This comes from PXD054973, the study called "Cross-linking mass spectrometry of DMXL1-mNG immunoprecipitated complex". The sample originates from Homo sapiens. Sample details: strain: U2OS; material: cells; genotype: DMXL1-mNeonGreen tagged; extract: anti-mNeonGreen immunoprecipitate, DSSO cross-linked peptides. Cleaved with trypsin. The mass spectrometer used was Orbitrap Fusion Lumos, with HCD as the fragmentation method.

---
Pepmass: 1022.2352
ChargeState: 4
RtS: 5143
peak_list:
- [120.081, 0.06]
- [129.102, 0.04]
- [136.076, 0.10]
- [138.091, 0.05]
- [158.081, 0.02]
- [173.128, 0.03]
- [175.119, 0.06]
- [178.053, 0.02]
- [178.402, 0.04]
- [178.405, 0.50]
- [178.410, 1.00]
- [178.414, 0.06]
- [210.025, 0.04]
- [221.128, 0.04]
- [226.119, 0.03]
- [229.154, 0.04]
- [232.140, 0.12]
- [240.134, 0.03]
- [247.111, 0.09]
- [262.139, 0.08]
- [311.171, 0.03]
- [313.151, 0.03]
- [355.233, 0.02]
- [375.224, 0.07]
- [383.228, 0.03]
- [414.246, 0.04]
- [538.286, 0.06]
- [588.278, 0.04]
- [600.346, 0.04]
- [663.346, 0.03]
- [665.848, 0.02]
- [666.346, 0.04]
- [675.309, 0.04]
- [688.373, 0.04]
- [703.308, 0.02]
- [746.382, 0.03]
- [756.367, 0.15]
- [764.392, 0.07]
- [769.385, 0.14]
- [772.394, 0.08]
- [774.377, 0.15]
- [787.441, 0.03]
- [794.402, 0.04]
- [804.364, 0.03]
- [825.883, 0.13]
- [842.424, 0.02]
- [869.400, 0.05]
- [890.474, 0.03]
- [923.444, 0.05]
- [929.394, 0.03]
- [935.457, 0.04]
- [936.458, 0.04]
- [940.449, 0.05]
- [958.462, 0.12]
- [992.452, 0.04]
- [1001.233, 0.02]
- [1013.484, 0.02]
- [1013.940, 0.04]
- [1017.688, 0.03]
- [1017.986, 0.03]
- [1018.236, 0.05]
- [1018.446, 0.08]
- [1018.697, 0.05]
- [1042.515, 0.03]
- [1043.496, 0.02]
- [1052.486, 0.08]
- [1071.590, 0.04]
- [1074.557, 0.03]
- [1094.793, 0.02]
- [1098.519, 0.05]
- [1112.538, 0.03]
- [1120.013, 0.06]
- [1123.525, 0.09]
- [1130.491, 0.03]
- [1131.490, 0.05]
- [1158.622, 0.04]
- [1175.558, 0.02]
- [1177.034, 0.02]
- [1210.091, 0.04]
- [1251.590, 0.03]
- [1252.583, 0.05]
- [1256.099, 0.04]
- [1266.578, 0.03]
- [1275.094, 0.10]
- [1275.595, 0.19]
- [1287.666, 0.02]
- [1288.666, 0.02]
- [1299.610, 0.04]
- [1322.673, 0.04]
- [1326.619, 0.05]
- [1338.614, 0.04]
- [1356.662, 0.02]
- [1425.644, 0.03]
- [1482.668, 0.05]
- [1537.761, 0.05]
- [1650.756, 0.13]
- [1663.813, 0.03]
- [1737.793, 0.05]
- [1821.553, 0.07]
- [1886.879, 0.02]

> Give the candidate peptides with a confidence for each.
1) TPQNFSVPSPGPLNTPVNPSSVMSPAGSSQAEEQQYLDK	near certain

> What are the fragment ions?
- Imm-F, 120.081
- y(1)-H2O, 129.102
- Imm-Y, 136.076
- PAG internal, 226.119
- y(2), 262.139
- PVN internal, 311.171
- NTP internal, 313.151
- y(3), 375.224
- y(4), 538.286
- b(5), 588.278
- y(5), 666.346
- b(6), 675.309
- a(7), 746.382
- b(7)-H2O, 756.367
- b(7), 774.377
- y(6), 794.402
- y(15) 2+, 825.883
- y(16) 2+, 869.400
- y(7), 923.444
- b(9)-H2O, 940.449
- b(9), 958.462
- precursor-NH3 4+, 1017.986
- precursor-NH3 4+ isotope, 1018.236
- y(8), 1052.486
- b(11), 1112.538
- y(21) 2+, 1120.013
- y(9), 1123.525
- y(22) 2+, 1177.034
- y(10), 1251.590
- y(24)-NH3 2+, 1266.578
- y(24) 2+, 1275.094
- y(24) 2+ isotope, 1275.595
- b(13), 1322.673
- y(11), 1338.614
- y(12), 1425.644
- y(13), 1482.668
- b(15), 1537.761
- y(15), 1650.756
- y(16), 1737.793